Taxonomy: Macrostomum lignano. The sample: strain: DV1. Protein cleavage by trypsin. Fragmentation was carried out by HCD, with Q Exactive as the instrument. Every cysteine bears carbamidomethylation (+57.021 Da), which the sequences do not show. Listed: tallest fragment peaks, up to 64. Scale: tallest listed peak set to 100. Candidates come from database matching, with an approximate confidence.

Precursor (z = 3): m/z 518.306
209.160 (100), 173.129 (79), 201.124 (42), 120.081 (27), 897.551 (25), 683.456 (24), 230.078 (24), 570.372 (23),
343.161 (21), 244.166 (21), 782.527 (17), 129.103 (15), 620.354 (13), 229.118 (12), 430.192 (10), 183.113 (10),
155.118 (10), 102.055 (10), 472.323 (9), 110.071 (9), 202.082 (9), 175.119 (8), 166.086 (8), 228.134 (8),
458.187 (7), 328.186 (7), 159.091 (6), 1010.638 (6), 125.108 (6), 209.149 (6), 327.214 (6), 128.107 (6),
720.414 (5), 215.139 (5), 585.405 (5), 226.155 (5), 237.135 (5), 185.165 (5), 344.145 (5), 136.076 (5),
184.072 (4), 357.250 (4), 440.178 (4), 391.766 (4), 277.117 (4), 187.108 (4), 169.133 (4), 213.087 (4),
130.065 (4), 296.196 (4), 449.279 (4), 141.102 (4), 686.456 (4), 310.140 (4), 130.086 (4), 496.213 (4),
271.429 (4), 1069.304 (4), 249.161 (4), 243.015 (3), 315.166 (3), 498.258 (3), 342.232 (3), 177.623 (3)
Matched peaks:
y1-H2O	129.103
y1-NH3	130.086
a2	173.129
b2-H2O	183.113
b2	201.124
internal-ND-CO	202.082
y2-H2O	226.155
internal-IN	228.134
internal-DI	229.118
internal-ND	230.078
y2	244.166
b3-H2O	296.196
internal-SIN	315.166
internal-LGR	327.214
internal-IDV	328.186
y6++	342.232
internal-IND	343.161
internal-DID	344.145
y3	357.250
y7++	391.766
internal-SIND	430.192
y8++	449.279
internal-NDID	458.187
y5	570.372
y11++	620.354
y6	683.456
y13++	720.414
y7	782.527
y8	897.551
y9	1010.638
Peptide candidates:
1. LSINDIDVLGRLPK (prob. 99%)
Bonds covered: 10 of 13; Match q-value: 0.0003; Order not fixed by the main ion series: N4-D5, G10-R11, P13-K14
Another precursor seems to contribute: HVGDSLEETLALIR/3 at m/z 518.28, with y1 175.119, b2 237.135, y4 472.323, b5 496.213, y5 585.405, y6 686.456